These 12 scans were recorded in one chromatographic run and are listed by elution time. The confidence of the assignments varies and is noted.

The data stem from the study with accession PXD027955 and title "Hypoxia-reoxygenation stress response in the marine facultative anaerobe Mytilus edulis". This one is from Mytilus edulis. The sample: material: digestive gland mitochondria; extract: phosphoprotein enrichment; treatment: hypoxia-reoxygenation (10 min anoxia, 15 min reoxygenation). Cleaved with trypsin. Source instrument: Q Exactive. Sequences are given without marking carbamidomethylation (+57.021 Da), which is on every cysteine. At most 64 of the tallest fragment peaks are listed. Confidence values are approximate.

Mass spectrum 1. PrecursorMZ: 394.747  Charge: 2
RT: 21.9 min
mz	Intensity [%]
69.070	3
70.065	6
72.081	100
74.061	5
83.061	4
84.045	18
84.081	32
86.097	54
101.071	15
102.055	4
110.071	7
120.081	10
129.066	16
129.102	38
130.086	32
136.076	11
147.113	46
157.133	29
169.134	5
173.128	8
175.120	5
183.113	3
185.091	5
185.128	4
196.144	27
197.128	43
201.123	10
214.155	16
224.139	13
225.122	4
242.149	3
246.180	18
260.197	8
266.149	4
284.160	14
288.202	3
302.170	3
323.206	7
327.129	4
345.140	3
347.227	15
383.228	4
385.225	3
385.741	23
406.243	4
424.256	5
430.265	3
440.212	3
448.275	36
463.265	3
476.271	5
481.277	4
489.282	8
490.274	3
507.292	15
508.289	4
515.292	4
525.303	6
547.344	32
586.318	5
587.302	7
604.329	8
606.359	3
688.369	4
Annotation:
- V immonium, 72.081
- T immonium, 74.061
- Q-NH3 immonium, 84.045
- K-NH3 immonium, 84.081
- L/I immonium, 86.097
- a1+, 101.071
- y1-H2O+, 129.102
- y1-NH3+, 130.086
- y1+, 147.113
- internal TV-CO, 173.128
- internal TV-H2O, 183.113
- internal TV, 201.123
- a2+, 214.155
- b2-H2O+, 224.139
- b2-NH3+, 225.122
- b2+, 242.149
- y2+, 246.180
- internal TVT-H2O, 284.160
- internal TVT, 302.170
- y3+, 347.227
- precursor-H2O++, 385.741
- b4-H2O+, 424.256
- b5-H2O+, 525.303
- y5+, 547.344
Potential peptides:
- QLTVTVK (prob. 35%)

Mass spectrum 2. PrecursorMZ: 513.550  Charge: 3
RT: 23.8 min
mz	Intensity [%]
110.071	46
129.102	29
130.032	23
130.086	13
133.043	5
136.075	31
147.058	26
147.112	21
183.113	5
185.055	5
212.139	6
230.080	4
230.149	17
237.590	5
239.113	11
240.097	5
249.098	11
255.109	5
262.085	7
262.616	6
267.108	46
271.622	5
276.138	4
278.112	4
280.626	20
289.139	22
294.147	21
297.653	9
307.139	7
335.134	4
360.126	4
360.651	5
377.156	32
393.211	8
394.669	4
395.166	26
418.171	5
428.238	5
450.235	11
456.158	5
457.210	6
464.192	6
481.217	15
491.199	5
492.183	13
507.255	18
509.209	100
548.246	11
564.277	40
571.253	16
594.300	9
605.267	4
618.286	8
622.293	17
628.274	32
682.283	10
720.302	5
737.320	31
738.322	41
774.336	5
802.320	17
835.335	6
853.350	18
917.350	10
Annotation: -
Potential peptides: not identified

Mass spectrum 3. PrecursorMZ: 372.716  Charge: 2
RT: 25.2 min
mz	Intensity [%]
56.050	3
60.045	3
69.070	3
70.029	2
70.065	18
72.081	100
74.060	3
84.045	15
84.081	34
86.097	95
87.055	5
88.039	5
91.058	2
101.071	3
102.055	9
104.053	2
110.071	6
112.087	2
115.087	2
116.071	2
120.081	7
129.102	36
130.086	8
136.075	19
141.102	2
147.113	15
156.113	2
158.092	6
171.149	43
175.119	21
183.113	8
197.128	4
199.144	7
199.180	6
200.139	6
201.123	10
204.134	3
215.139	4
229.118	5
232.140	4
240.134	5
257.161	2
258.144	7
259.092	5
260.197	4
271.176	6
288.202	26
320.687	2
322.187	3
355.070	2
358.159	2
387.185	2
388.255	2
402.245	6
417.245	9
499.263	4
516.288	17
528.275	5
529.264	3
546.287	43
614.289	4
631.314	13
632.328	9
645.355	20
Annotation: -
Potential peptides: unassigned

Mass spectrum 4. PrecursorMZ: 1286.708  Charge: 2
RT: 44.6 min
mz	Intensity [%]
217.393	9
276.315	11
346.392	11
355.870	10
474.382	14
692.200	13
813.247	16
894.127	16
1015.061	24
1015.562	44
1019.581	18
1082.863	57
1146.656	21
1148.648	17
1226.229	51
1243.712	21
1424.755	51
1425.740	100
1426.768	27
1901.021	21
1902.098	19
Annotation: -
Potential peptides: not identified

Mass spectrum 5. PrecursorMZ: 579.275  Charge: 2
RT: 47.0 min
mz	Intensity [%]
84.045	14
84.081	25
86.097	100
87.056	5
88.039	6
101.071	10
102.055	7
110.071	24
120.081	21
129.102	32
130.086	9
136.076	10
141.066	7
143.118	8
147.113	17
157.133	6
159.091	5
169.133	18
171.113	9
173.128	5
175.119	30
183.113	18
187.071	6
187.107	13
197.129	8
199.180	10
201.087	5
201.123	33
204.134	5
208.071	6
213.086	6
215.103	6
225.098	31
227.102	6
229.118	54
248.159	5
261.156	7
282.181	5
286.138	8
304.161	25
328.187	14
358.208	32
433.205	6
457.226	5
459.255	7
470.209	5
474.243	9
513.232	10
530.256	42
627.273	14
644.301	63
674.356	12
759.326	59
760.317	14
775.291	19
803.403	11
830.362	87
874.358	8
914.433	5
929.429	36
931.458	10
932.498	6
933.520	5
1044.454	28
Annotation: -
Potential peptides: not identified

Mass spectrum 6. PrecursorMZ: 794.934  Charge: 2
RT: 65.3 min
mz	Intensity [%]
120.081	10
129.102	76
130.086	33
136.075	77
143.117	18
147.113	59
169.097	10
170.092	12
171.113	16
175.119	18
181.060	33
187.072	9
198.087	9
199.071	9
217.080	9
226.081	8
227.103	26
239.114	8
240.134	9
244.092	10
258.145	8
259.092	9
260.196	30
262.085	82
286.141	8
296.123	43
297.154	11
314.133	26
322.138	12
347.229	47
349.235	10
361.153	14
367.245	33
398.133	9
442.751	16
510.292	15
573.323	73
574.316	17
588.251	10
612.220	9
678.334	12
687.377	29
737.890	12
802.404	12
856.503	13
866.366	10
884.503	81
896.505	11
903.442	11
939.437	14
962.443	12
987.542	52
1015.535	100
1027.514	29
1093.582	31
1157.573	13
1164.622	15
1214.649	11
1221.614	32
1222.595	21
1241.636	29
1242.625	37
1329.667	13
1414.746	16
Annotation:
- y1-H2O+, 129.102
- y1-NH3+, 130.086
- y1+, 147.113
- y2+, 260.196
- internal PES-H2O, 296.123
- internal PES, 314.133
- y3+, 347.229
- b3-H2O+, 349.235
- b3+, 367.245
- b8++, 442.751
- y5+, 573.323
- y13++, 737.890
- a8+, 856.503
- b8+, 884.503
- a9+, 987.542
- b9+, 1015.535
- y9+, 1027.514
- y11+, 1221.614
- b11+, 1241.636
Potential peptides:
- LPRPPPPEMPESLK picked at isotope +1 (prob. 90%)

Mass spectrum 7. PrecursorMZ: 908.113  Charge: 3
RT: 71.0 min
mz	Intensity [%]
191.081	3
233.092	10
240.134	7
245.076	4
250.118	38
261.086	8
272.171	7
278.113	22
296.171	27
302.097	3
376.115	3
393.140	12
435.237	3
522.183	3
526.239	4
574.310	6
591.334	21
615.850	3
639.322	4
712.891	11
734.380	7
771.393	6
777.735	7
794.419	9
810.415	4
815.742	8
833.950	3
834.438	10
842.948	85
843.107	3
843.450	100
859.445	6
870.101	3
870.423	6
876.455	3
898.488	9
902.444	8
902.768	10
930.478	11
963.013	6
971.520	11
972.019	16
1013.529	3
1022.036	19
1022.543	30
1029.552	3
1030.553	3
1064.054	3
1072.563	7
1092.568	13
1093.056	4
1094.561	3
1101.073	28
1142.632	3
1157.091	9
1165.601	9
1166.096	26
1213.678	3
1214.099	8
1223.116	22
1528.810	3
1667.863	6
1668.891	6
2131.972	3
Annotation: -
Potential peptides: unknown

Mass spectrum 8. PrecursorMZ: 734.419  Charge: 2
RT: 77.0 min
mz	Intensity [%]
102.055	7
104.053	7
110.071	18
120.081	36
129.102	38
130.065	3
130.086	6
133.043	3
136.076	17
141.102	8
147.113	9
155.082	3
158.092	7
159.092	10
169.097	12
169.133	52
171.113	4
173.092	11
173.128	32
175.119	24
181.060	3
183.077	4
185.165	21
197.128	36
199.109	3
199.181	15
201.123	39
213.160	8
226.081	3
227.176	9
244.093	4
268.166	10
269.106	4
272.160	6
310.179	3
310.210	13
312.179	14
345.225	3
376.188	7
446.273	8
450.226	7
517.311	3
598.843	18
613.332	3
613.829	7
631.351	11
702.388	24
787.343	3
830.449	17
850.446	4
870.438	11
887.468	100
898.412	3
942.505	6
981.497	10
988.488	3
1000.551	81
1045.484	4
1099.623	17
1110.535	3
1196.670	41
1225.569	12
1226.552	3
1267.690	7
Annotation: -
Potential peptides: not identified

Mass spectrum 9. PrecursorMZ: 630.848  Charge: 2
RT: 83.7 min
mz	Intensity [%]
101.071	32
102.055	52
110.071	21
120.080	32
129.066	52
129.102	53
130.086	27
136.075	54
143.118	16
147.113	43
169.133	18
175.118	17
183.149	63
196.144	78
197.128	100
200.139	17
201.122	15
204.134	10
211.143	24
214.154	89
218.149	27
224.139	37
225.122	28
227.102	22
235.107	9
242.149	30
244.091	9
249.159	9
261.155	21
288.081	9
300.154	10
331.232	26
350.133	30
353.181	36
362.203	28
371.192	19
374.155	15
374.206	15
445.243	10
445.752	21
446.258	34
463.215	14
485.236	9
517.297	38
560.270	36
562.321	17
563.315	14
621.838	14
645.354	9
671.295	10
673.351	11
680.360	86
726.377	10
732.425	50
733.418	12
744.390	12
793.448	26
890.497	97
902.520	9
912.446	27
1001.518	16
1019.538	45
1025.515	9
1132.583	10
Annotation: -
Potential peptides: unidentified

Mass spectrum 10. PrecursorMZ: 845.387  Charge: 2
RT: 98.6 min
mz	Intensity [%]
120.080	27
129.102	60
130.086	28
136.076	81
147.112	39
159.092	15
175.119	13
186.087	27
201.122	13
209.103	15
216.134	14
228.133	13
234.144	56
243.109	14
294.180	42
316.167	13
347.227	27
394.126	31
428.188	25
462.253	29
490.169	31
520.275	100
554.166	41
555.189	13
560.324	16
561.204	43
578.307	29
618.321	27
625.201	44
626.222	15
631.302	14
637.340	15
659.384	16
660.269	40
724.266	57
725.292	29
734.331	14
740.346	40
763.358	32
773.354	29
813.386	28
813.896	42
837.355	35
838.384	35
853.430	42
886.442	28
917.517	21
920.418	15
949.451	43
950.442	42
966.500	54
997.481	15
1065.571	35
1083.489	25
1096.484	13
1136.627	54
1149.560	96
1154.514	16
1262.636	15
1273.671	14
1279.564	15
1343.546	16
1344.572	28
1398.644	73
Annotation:
- F immonium, 120.080
- Y immonium, 136.076
- W immonium, 159.092
- y1+, 175.119
- y6+, 734.331
- y7+, 920.418
- y8+, 1083.489
- y9+, 1154.514
- y11+, 1398.644
Potential peptides:
- YQPFAYWTNTENR (prob. 85%)
Another precursor seems to contribute: NANQISLWNEPEFK, 2+, precursor 845.42. Ions: y1+ 147.112, b2+ 186.087, y2+ 294.180, b4+ 428.188, y4+ 520.275, y6+ 763.358, y9+ 1149.560, y10+ 1262.636

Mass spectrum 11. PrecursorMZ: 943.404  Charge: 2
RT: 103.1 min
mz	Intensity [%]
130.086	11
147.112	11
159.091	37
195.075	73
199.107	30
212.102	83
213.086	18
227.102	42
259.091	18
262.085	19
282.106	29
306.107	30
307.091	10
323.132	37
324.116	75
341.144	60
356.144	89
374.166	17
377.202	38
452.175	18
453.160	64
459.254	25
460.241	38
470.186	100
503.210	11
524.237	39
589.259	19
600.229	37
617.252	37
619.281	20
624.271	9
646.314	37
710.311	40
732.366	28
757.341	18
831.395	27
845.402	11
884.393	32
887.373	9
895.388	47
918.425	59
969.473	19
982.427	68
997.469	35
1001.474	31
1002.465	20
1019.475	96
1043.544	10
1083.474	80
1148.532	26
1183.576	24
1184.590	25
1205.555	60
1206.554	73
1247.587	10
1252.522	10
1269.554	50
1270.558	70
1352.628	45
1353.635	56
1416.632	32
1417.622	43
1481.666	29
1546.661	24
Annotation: -
Potential peptides: no confident match

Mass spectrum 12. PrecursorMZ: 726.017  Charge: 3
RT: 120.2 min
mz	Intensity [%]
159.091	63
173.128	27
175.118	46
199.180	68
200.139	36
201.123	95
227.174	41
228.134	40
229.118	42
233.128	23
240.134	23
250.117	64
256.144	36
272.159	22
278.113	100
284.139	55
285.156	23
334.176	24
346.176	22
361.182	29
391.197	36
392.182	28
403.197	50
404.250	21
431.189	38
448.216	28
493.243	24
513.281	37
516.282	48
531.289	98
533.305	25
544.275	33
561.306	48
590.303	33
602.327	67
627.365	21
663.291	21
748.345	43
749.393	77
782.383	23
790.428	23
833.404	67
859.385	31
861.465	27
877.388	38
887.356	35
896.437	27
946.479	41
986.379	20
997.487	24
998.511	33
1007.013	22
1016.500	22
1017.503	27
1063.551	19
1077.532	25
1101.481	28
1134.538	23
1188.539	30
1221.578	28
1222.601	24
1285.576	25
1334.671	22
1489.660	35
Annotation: -
Potential peptides: unknown